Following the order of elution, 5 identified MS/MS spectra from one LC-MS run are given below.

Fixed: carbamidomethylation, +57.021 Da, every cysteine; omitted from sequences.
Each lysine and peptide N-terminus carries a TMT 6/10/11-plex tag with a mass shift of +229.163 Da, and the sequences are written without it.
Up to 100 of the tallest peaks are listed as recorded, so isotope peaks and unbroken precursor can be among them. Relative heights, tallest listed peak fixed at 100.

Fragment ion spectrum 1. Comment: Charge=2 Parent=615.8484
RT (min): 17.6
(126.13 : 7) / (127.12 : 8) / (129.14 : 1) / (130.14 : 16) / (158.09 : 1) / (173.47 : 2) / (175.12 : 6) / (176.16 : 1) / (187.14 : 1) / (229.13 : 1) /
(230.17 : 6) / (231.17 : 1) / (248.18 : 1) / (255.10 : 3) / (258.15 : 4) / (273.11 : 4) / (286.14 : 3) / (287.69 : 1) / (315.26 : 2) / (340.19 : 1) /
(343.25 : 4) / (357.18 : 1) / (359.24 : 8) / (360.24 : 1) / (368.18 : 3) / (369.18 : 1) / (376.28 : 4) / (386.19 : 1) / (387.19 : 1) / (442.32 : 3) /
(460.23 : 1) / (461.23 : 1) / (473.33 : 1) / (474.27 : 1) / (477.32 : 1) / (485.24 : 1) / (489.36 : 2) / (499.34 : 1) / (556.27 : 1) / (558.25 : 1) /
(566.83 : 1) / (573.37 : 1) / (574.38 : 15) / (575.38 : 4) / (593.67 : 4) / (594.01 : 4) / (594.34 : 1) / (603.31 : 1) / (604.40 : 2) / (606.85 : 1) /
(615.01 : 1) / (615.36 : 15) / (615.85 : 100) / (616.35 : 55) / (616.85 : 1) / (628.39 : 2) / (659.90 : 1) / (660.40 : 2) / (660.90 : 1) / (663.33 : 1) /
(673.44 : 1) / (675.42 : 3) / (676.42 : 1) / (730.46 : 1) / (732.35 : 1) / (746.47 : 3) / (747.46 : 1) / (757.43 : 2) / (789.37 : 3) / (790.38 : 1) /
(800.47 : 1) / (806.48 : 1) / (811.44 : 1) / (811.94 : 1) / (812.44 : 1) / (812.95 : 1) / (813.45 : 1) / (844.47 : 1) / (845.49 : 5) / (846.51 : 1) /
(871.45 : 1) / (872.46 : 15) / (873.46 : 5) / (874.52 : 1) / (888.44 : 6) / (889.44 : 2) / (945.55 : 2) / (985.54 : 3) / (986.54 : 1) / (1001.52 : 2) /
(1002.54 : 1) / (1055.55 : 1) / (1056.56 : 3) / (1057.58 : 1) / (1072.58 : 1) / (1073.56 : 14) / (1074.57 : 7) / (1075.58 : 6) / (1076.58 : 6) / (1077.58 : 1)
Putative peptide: LVGEEDLAR (99%)
Modified residues: only the fixed ones
Monoisotopic mass: 1229.6819 Da
Fragment assignments: 126.13 [tag reporter], 127.12 [tag reporter], 129.14 [tag reporter], 130.14 [tag reporter], 158.09 [y1-NH3], 175.12 [y1], 229.13 [y2-NH3], 230.17 [cleaved tag], 231.17 [cleaved tag isotope], 286.14 [internal VGE], 315.26 [a1], 343.25 [b1], 359.24 [y3], 360.24 [y3 isotope], 442.32 [b2], 474.27 [y4], 499.34 [b3], 603.31 [y5], 606.85 [p-H2O(2+)], 615.85 [p(2+)], 616.35 [p(2+) isotope], 616.85 [p(2+) 2nd isotope], 628.39 [b4], 732.35 [y6], 757.43 [b5], 789.37 [y7], 790.38 [y7 isotope], 844.47 [a6], 872.46 [b6], 873.46 [b6 isotope], 888.44 [y8], 889.44 [y8 isotope], 985.54 [b7], 986.54 [b7 isotope]

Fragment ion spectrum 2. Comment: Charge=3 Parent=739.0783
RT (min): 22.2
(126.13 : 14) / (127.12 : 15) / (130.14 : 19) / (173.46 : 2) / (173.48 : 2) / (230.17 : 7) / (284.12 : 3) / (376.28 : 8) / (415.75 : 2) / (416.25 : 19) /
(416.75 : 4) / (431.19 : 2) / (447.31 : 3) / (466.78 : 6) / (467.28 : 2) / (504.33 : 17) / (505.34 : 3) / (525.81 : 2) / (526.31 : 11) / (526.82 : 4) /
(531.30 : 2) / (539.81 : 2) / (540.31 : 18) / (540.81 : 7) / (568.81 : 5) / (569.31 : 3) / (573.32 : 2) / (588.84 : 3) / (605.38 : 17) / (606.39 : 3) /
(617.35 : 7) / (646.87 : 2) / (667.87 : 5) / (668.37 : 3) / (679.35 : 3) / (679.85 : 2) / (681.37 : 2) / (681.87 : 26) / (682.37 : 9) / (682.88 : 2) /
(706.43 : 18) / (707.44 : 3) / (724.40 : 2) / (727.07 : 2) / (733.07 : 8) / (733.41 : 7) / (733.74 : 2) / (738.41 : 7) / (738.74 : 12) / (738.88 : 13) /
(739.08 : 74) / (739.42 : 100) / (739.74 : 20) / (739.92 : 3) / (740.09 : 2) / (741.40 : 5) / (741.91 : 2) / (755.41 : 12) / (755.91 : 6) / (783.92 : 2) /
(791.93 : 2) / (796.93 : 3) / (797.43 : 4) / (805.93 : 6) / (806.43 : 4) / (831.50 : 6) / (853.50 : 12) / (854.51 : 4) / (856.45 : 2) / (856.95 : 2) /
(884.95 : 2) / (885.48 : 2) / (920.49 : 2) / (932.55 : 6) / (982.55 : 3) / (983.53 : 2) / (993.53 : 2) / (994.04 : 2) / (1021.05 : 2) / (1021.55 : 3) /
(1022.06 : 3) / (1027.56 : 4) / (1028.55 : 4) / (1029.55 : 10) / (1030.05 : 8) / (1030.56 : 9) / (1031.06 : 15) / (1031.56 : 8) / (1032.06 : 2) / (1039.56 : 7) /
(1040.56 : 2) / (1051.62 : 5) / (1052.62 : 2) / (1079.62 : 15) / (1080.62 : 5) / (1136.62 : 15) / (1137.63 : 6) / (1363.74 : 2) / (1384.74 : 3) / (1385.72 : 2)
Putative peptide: KEDTFPGEFTTGAK (99%)
Modified residues: only the fixed ones
Monoisotopic mass: 2214.2141 Da
Fragment assignments: 126.13 [tag reporter], 127.12 [tag reporter], 130.14 [tag reporter], 230.17 [cleaved tag], 284.12 [internal PGE], 376.28 [y1], 416.25 [b3(2+)], 416.75 [b3(2+) isotope], 431.19 [internal FPGE], 447.31 [y2], 466.78 [b4(2+)], 467.28 [b4(2+) isotope], 504.33 [y3], 505.34 [y3 isotope], 531.30 [b5-H2O(2+)], 540.31 [b5(2+)], 540.81 [b5(2+) isotope], 568.81 [y9(2+)], 569.31 [y9(2+) isotope], 588.84 [b6(2+)], 605.38 [y4], 606.39 [y4 isotope], 617.35 [b7(2+)], 681.87 [b8(2+)], 682.37 [b8(2+) isotope], 682.88 [b8(2+) 2nd isotope], 706.43 [y5], 707.44 [y5 isotope], 733.07 [p-H2O(3+)], 733.41 [p-H2O(3+) isotope], 739.08 [p(3+)], 739.42 [p(3+) isotope], 755.41 [b9(2+)], 755.91 [b9(2+) isotope], 805.93 [b10(2+)], 806.43 [b10(2+) isotope], 831.50 [b3], 853.50 [y6], 854.51 [y6 isotope], 856.45 [b11(2+)], 856.95 [b11(2+) isotope], 920.49 [b13(2+)], 932.55 [b4], 982.55 [y7], 1021.55 [y8-H2O], 1039.56 [y8], 1040.56 [y8 isotope], 1051.62 [a5], 1052.62 [a5 isotope], 1079.62 [b5], 1080.62 [b5 isotope], 1136.62 [y9], 1384.74 [y11]

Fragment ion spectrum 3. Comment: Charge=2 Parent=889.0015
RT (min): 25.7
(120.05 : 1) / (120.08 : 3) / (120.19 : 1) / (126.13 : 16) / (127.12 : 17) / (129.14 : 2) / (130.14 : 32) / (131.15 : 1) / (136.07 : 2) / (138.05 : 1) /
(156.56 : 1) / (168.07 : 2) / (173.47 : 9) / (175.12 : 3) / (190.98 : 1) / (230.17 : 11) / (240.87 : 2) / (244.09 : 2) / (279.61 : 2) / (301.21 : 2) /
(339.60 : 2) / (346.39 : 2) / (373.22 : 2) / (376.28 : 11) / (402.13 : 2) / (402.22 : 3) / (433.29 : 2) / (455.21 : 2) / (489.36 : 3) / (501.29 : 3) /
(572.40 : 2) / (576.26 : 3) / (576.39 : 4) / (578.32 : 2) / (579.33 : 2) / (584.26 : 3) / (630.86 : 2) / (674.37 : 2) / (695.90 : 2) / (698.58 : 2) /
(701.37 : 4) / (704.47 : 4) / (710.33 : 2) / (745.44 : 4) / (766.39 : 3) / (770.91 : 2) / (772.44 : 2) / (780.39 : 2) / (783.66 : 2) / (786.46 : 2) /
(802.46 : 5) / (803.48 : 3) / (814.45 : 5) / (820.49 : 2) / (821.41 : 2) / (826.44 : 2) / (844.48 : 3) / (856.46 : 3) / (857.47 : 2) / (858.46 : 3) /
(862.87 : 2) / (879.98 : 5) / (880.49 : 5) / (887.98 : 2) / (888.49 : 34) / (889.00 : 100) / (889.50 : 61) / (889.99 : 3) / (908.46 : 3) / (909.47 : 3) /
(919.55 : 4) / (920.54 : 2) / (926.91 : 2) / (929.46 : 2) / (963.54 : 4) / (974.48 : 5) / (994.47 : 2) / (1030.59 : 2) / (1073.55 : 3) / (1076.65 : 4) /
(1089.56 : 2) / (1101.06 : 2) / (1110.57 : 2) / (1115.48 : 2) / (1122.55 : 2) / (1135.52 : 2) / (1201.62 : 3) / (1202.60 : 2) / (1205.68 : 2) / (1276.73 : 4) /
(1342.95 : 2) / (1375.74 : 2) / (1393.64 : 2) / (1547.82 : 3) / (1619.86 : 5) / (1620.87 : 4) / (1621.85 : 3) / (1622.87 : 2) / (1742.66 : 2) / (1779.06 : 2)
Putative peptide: GDVAELCVQSLK (99%)
Modified residues: only the fixed ones
Monoisotopic mass: 1775.9857 Da
Fragment assignments: 126.13 [tag reporter], 127.12 [tag reporter], 129.14 [tag reporter], 130.14 [tag reporter], 131.15 [tag reporter], 230.17 [cleaved tag], 376.28 [y1], 402.22 [b2], 489.36 [y2], 501.29 [b3], 576.39 [y3], 701.37 [b5], 786.46 [a6], 814.45 [b6], 879.98 [p-H2O(2+)], 880.49 [p-H2O(2+) isotope], 889.00 [p(2+)], 889.50 [p(2+) isotope], 963.54 [y6], 974.48 [b7], 1073.55 [b8], 1076.65 [y7], 1201.62 [b9], 1205.68 [y8], 1276.73 [y9]

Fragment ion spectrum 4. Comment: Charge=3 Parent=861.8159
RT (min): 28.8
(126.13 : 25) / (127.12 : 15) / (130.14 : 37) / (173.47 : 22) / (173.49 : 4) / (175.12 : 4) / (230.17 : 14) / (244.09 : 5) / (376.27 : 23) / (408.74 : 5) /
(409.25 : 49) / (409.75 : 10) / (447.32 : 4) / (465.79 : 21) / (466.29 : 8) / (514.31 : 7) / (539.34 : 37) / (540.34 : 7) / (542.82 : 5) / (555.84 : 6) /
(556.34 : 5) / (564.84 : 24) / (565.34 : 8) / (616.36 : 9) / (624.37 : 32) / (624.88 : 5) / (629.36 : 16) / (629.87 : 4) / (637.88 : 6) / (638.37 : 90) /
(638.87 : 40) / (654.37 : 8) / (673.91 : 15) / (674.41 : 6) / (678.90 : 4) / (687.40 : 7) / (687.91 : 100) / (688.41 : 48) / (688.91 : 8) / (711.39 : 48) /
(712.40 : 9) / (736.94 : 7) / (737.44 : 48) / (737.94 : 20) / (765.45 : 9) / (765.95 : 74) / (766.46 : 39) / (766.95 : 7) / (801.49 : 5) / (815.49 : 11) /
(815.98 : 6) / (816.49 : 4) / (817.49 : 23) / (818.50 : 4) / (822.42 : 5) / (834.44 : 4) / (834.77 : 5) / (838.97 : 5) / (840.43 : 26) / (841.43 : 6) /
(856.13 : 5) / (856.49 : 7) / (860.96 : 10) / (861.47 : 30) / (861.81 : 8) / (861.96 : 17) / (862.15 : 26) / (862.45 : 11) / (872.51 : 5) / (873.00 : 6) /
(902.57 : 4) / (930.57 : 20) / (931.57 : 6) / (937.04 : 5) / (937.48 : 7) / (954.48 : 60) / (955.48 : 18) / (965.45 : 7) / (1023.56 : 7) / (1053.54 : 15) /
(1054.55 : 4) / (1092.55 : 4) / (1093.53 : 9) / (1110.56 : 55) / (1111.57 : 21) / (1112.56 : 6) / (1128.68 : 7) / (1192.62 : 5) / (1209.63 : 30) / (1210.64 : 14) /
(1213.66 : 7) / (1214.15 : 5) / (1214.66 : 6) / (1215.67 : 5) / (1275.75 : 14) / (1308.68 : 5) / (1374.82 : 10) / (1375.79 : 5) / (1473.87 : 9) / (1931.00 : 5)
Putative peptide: DKDIPTFVVGVNEGDYK (99%)
Modified residues: only the fixed ones
Monoisotopic mass: 2582.4201 Da
Fragment assignments: 126.13 [tag reporter], 127.12 [tag reporter], 130.14 [tag reporter], 230.17 [cleaved tag], 244.09 [internal NE], 376.27 [y1], 409.25 [b3(2+)], 409.75 [b3(2+) isotope], 465.79 [b4(2+)], 466.29 [b4(2+) isotope], 514.31 [b5(2+)], 539.34 [y2], 540.34 [y2 isotope], 555.84 [b6-H2O(2+)], 556.34 [b6-H2O(2+) isotope], 564.84 [b6(2+)], 565.34 [b6(2+) isotope], 629.36 [b7-H2O(2+)], 629.87 [b7-H2O(2+) isotope], 638.37 [b7(2+)], 638.87 [b7(2+) isotope], 654.37 [y3], 678.90 [b8-H2O(2+)], 687.91 [b8(2+)], 688.41 [b8(2+) isotope], 688.91 [b8(2+) 2nd isotope], 711.39 [y4], 712.40 [y4 isotope], 737.44 [b9(2+)], 737.94 [b9(2+) isotope], 765.95 [b10(2+)], 766.46 [b10(2+) isotope], 766.95 [b10(2+) 2nd isotope], 815.49 [b11(2+)], 815.98 [b11(2+) isotope], 816.49 [b11(2+) 2nd isotope], 817.49 [b3], 818.50 [b3 isotope], 822.42 [y5-H2O], 840.43 [y5], 841.43 [y5 isotope], 872.51 [b12(2+)], 873.00 [b12(2+) isotope], 902.57 [a4], 930.57 [b4], 931.57 [b4 isotope], 937.04 [b13(2+)], 954.48 [y6], 955.48 [y6 isotope], 1053.54 [y7], 1054.55 [y7 isotope], 1092.55 [y8-H2O], 1093.53 [y8-NH3], 1110.56 [y8], 1111.57 [y8 isotope], 1112.56 [y8 2nd isotope], 1128.68 [b6], 1192.62 [y9-NH3], 1209.63 [y9], 1210.64 [y9 isotope], 1275.75 [b7], 1374.82 [b8], 1473.87 [b9]

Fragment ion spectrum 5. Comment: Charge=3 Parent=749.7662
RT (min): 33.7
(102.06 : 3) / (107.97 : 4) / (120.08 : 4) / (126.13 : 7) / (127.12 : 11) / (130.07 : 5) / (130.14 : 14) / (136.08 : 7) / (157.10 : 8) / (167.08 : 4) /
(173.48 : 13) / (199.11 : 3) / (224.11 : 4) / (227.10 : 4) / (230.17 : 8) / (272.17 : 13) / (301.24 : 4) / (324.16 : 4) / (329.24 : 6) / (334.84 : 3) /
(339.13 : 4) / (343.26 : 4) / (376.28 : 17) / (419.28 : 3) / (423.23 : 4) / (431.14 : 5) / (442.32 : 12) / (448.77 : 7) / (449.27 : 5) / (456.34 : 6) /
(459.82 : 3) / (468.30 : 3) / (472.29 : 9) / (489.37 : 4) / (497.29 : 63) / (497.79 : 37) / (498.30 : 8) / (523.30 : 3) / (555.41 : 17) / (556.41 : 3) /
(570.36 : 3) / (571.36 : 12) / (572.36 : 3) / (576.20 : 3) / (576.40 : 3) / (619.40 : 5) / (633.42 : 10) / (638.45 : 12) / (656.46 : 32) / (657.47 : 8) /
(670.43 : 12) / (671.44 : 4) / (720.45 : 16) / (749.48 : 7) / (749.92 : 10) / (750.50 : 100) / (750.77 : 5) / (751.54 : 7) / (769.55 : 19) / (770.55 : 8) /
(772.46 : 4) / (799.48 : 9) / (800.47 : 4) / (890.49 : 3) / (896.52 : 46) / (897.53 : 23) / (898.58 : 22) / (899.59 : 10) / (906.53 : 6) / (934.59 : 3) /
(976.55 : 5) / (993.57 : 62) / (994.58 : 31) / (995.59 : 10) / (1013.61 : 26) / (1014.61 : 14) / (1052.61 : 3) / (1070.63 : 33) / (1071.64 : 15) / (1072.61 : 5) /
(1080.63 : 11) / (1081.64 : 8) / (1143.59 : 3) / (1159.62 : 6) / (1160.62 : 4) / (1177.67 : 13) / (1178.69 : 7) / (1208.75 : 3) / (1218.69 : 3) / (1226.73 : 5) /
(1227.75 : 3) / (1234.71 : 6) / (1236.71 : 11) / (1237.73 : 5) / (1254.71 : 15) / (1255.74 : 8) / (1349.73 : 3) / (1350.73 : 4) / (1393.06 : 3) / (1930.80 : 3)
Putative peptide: VLLTLEDGPSPPEVVTVPR (99%)
Modified residues: only the fixed ones
Monoisotopic mass: 2246.2725 Da
Fragment assignments: 102.06 [immonium E], 126.13 [tag reporter], 127.12 [tag reporter], 130.14 [tag reporter], 199.11 [internal PE-CO], 227.10 [internal PE], 230.17 [cleaved tag], 272.17 [y2], 301.24 [a1], 324.16 [internal PPE], 329.24 [b1], 423.23 [internal PPEV], 442.32 [b2], 448.77 [y8(2+)], 449.27 [y8(2+) isotope], 472.29 [y4], 497.29 [y9(2+)], 497.79 [y9(2+) isotope], 555.41 [b3], 556.41 [b3 isotope], 571.36 [y5], 572.36 [y5 isotope], 638.45 [b4-H2O], 656.46 [b4], 670.43 [y6], 671.44 [y6 isotope], 751.54 [b5-H2O], 769.55 [b5], 770.55 [b5 isotope], 799.48 [y7], 896.52 [y8], 897.53 [y8 isotope], 898.58 [b6], 976.55 [y9-NH3], 993.57 [y9], 994.58 [y9 isotope], 995.59 [y9 2nd isotope], 1013.61 [b7], 1014.61 [b7 isotope], 1052.61 [b8-H2O], 1070.63 [b8], 1071.64 [b8 isotope], 1080.63 [y10], 1081.64 [y10 isotope], 1177.67 [y11], 1236.71 [b10-H2O], 1254.71 [b10], 1349.73 [y13], 1350.73 [y13 isotope]

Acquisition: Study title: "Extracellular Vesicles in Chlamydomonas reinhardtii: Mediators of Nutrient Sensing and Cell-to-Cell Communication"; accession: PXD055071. Material from Chlamydomonas reinhardtii was analysed. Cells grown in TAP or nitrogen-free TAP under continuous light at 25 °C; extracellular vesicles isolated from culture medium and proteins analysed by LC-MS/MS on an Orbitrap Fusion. The protease used was trypsin. The instrument in this experiment was Orbitrap Fusion; ions were fragmented by HCD.